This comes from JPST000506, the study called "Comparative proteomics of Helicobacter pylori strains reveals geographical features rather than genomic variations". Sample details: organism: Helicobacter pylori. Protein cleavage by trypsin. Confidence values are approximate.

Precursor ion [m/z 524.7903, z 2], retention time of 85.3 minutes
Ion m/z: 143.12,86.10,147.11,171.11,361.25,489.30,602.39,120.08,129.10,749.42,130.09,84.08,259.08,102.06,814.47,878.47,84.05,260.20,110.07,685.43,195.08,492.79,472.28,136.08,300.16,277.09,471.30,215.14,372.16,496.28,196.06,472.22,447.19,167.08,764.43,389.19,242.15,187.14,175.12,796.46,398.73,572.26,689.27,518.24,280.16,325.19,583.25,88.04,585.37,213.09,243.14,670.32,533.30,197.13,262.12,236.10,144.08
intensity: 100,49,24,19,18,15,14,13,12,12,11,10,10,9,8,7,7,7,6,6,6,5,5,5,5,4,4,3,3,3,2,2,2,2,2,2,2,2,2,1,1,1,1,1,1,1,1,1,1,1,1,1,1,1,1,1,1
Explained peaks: 147.11 -> y1 | 260.20 -> y2 | 361.25 -> y3 | 489.30 -> y4 | 602.39 -> y5 | 749.42 -> y6 | 878.47 -> y7 | 496.28 -> y8++ | 171.11 -> b2 | 300.16 -> b3 | 447.19 -> b4 | 129.10 -> y1-H2O | 130.09 -> y1-NH3 | 471.30 -> y4-H2O | 472.28 -> y4-NH3 | 685.43 -> y6-CH4SO | 814.47 -> y7-CH4SO | 670.32 -> b6-H2O | 143.12 -> a2 | 492.79 -> prec-CH4SO++ | 187.14 -> int TI-CO | 197.13 -> int TI-H2O | 215.14 -> int TI | 242.15 -> int LQ | 243.14 -> int LE | 259.08 -> int EM[+15.9949]-H2O | 277.09 -> int EM[+15.9949] | 389.19 -> int M[+15.9949]LQ | 84.05 -> E-H2O immonium | 84.08 -> K-NH3 immonium | 86.10 -> L/I immonium | 102.06 -> E immonium
Top hit: GLEM[+15.9949]LQTIK - 99%
Mods: oxidation on M4
Chemical formula: C45H81N11O15S
Calculated mass: 1047.5634 Da
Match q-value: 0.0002
From protein: 2-dehydro-3-deoxyphosphooctonate aldolase (kdsA, P56060)
Protein's organism: Helicobacter pylori
Neutral mass: 1047.566 Da
Residues the ladder does not order: none